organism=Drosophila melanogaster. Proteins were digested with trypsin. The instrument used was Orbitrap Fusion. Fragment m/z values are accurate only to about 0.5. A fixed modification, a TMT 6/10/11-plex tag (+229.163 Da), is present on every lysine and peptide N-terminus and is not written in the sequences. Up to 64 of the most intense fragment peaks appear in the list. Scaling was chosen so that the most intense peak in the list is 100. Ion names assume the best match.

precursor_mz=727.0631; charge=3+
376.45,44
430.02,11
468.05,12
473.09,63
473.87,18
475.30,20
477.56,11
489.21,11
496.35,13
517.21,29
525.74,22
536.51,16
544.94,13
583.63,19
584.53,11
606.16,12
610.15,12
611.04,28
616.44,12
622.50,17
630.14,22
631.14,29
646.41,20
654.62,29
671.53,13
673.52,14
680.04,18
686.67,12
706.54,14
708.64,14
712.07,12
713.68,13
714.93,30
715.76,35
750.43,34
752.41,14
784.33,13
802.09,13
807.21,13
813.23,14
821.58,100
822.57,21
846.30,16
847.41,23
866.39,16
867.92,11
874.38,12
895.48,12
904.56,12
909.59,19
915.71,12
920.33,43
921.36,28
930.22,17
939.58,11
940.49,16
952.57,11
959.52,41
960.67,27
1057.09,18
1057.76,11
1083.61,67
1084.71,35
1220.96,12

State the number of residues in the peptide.
The peptide has 18 residues.

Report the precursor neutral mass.
Mass (neutral) 2178.167 Da, computed as (m/z − 1.00728) × 3.

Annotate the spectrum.
y8 = 821.58, y10 = 1083.61, y9 = 920.33, b7 = 959.52, y10 M+1 = 1084.71, b11^2+ = 715.76, y7 = 750.43, b3 = 517.21, y11^2+ = 611.04, y9 M+1 = 921.36, b7 M+1 = 960.67, y8 M+1 = 822.57, b4 = 646.41, b10^2+ = 680.04, b15-H2O^2+ = 930.22, y6 = 622.50

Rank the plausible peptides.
{"LSSESLLHYVAQTFAAGR": "99%"}

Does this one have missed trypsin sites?
No missed cleavages.

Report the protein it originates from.
AT02348p (UQCR-C2, Q9VV75), residues 191 to 208.

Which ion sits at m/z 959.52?
The identity of the m/z 959.52 peak is b7: the first 7 residues (LSSESLL), charge 1+.

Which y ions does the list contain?
y6, y7, y8, y9, y10 and y11.